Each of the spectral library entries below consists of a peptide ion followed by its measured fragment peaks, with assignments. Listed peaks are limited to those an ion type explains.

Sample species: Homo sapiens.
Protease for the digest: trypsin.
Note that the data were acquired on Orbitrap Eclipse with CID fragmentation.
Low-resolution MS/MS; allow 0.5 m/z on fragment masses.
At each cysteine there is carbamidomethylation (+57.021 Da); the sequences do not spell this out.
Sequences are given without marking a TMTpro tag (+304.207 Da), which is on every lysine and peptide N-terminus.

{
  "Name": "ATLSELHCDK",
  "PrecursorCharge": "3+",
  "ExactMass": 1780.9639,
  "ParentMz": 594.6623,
  "masses": [376.31,432.33,451.32,452.38,488.85,528.91,562.31,566.37,567.36,608.99,666.53,677.51,703.98,726.37,727.43,788.49,806.46,807.60,863.46,919.61,920.59,959.53],
  "heights": [8,63,32,5,49,63,6,51,7,20,31,5,10,100,27,5,58,20,11,72,22,6],
  "assignment": ["b1","y4 2+","y1","y1 13C","y5 2+","b7 2+","a3","y2","y2 13C","b8 2+","b9 2+","b4","y9 2+","y3","y3 13C","b5-H2O","b5","b5 13C","y4","b6","b6 13C","y5-NH3"]
}
Probability: 99%